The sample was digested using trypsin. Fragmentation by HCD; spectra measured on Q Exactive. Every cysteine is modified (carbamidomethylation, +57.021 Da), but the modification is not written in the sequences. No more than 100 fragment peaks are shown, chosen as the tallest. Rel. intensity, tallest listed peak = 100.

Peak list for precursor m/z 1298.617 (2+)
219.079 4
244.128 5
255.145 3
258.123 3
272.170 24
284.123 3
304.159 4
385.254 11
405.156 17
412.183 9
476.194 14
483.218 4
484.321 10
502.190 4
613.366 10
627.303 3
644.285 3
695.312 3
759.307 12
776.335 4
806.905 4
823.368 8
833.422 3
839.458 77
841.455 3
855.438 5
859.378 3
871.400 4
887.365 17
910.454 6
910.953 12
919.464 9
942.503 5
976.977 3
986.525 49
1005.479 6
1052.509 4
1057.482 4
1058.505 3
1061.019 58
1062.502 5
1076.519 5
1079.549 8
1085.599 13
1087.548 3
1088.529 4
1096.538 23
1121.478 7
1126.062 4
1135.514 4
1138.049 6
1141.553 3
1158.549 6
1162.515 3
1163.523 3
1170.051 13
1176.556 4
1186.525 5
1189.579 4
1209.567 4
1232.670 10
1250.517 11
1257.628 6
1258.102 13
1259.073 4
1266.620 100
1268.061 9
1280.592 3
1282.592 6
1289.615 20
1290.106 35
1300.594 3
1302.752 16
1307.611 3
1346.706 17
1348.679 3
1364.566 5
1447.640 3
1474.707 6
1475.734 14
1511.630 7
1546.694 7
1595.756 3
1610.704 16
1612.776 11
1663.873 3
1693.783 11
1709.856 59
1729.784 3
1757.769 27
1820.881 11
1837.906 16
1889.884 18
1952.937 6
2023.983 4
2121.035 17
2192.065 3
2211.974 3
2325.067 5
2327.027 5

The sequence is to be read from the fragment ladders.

The precursor, m/z 1298.617 with charge state 2+, has neutral mass 2595.219 Da.

The y-ion series, read from the C-terminus, with a start of 19.018 (water plus a proton):
y2 272.170: +253.152 = a gap that could be P + R
y3 385.254: +113.084 = L/I
y4 484.321: +99.067 = V
y5 613.366: +129.045 = E
y7 839.458: +226.092 = a gap that could be E + P
y8 986.525: +147.067 = F
y9 1085.599: +99.074 = V
y10 1232.670: +147.071 = F
y11 1346.706: +114.036 = N
y12 1475.734: +129.028 = E
y14 1709.856: +234.122 = a gap that could be H + P
y15 1837.906: +128.050 = Q
y16 1952.937: +115.031 = D
y17 2023.983: +71.046 = A
y18 2121.035: +97.052 = P
y19 2192.065: +71.030 = A
Beyond the last y ion, up to the whole peptide (MH+): 404.16 = a gap, not read here

b ladder, starting at 1.007 for a proton, read from the N-terminus:
b2 258.123: +257.116 = a gap that could be A + W, or E + Q
b3 405.156: +147.033 = M(+15.99)
b4 476.194: +71.038 = A
b6 644.285: +168.091 = a gap that could be A + P
b7 759.307: +115.022 = D
b8 887.365: +128.058 = Q
b10 1121.478: +234.113 = a gap that could be A + Y, or F + S, or H + P
b11 1250.517: +129.039 = E
b12 1364.566: +114.049 = N
b13 1511.630: +147.064 = F
b14 1610.704: +99.074 = V
b15 1757.769: +147.065 = F
b ion 2211.974: +454.205 = a gap, not read here
b ion 2325.067: +113.093 = L/I
From the final b ion to the whole peptide (MH+ minus water): 253.15 = a gap that could be P + R

These steps get as far as <gap 257.116>M[Oxidation]APADQ<gap 234.113>ENFVF<gap 226.092>EVL<gap 253.152>, leaving the gaps open. L is written for L/I.

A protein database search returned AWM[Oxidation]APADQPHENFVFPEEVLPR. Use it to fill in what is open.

AW weighs 257.116, for the gap of 257.116.
PH weighs 234.112, for the gap of 234.113.
PE weighs 226.095, for the gap of 226.092.
PR weighs 253.154, for the gap of 253.152.
Peptide mass: 2595.222 Da (calculated).

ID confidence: confident
Interpreted peaks: 272.17 = y2+ +PR, 385.25 = y3+ +L, 484.32 = y4+ +V, 613.37 = y5+ +E, 839.46 = y7+ +PE, 986.53 = y8+ +F, 1085.60 = y9+ +V, 1232.67 = y10+ +F, 1346.71 = y11+ +N, 1475.73 = y12+ +E, 806.91 = y13++ +H, 1709.86 = y14+ +P, 855.44 = y14++, 1837.91 = y15+ +Q, 919.46 = y15++, 1952.94 = y16+ +D, 976.98 = y16++, 2023.98 = y17+ +A, 2121.04 = y18+ +P, 1061.02 = y18++, 2192.07 = y19+ +A, 1096.54 = y19++, 1170.05 = y20++ +M[Oxidation], 258.12 = b2+ +AW, 405.16 = b3+ +M[Oxidation], 476.19 = b4+ +A, 644.29 = b6+ +PA, 759.31 = b7+ +D, 887.37 = b8+ +Q, 1121.48 = b10+ +PH, 1250.52 = b11+ +E, 1364.57 = b12+ +N, 1511.63 = b13+ +F, 1610.70 = b14+ +V, 1757.77 = b15+ +F, 2211.97 = b19+, 2325.07 = b20+ +L, 255.15 = y2-NH3+, 1820.88 = y15-NH3+, 910.45 = y15-H2O++, 910.95 = y15-NH3++, 1052.51 = y18-NH3++, 1138.05 = y20-CH4SO++, 695.31 = b7-CH4SO+, 823.37 = b8-CH4SO+, 1057.48 = b10-CH4SO+, 1186.53 = b11-CH4SO+, 1447.64 = b13-CH4SO+, 1546.69 = b14-CH4SO+, 859.38 = a8+, 1266.62 = prec-CH4SO++, 1289.62 = prec-H2O++, 1290.11 = prec-NH3++, 219.08 = internal M[Oxidation]A, 284.12 = internal PAD, 412.18 = internal PADQ